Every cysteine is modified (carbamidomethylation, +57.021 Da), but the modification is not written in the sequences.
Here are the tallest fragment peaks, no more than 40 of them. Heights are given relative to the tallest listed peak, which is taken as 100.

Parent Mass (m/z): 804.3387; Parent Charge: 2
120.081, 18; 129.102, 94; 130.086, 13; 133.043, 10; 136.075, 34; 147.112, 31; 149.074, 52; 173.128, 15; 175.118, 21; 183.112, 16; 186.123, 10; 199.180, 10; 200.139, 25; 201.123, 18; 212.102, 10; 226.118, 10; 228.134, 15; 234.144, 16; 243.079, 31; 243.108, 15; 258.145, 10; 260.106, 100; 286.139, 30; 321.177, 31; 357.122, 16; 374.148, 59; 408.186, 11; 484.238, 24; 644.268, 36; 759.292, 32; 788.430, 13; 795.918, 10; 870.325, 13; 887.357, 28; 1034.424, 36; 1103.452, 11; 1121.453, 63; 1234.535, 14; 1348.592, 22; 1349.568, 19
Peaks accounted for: 120.081 -> immonium F | 129.102 -> y1-H2O | 130.086 -> y1-NH3 | 133.043 -> immonium C(cam) | 136.075 -> immonium Y | 147.112 -> y1 | 173.128 -> internal LS-CO | 183.112 -> internal LS-H2O | 200.139 -> internal NL-CO | 201.123 -> internal LS | 228.134 -> internal NL | 234.144 -> y2 | 243.079 -> b2-NH3 | 243.108 -> internal QN | 260.106 -> b2 | 321.177 -> y3 | 357.122 -> b3-NH3 | 374.148 -> b3 | 484.238 -> y4 | 644.268 -> y5 | 759.292 -> y6 | 870.325 -> y7-NH3 | 887.357 -> y7 | 1034.424 -> y8 | 1103.452 -> y9-H2O | 1121.453 -> y9 | 1234.535 -> y10
Peptide: MQNLSFQDCYSSK
Confidence in the match: highly likely, 90%
Competing matches: none found
Modified residues: only the fixed ones
Monoisotopic mass: 1606.6756 Da
Precursor error: -7.9 ppm
From protein: Enoyl-CoA hydratase, mitochondrial (ECHS1, P30084)
Residues: 103-115
Organism: Homo sapiens

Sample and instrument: Sample from Homo sapiens. Sample details: clinical group: rheumatoid arthritis; material: CD8+ T cells; treatment: tocilizumab; time: 4 months; method: LC-MS/MS Q Exactive. These are HCD spectra.